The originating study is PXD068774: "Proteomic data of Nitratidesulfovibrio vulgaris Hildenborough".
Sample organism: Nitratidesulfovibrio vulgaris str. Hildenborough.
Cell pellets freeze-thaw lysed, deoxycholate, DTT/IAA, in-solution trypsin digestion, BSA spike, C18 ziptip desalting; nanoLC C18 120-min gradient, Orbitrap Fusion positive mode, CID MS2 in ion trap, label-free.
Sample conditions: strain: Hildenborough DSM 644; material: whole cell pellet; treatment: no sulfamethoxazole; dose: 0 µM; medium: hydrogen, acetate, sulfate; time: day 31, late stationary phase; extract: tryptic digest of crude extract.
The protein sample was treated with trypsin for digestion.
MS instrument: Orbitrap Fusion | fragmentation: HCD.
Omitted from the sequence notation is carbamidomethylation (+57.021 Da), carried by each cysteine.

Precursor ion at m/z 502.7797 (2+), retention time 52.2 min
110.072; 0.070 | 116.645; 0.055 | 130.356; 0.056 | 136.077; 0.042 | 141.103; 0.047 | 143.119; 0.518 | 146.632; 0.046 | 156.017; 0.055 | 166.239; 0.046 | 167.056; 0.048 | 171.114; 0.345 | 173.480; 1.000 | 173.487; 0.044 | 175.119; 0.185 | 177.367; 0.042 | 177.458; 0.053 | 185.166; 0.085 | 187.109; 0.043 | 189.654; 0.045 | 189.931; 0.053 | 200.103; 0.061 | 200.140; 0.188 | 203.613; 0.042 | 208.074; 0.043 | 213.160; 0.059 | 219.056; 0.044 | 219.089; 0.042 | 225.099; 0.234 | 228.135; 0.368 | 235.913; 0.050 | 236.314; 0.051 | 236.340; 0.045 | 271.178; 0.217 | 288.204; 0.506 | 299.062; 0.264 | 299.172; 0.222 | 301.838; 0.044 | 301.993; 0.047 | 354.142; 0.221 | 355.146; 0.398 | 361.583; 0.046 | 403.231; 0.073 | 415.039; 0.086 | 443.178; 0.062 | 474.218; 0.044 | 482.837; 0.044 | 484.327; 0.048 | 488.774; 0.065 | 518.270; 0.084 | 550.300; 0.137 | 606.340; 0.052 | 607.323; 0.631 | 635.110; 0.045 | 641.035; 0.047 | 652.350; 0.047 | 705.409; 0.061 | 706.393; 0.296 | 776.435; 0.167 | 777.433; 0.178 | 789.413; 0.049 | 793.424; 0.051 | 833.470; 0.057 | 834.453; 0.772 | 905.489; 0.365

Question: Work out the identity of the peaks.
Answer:
175.12: y1 +R
288.20: y2 +L
403.23: y3 +N(deam)
550.30: y4 +F
607.32: y5 +G
706.39: y6 +V
777.43: y7 +A
834.45: y8 +G
905.49: y9 +A
171.11: b2 +VA
228.14: b3 +G
299.17: b4 +A
271.18: y2-NH3
143.12: a2
200.14: a3
200.10: int AGA

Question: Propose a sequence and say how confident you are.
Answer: VAGAVGFN(deam)LR
Confidence: 0.99

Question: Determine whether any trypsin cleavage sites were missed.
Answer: None present.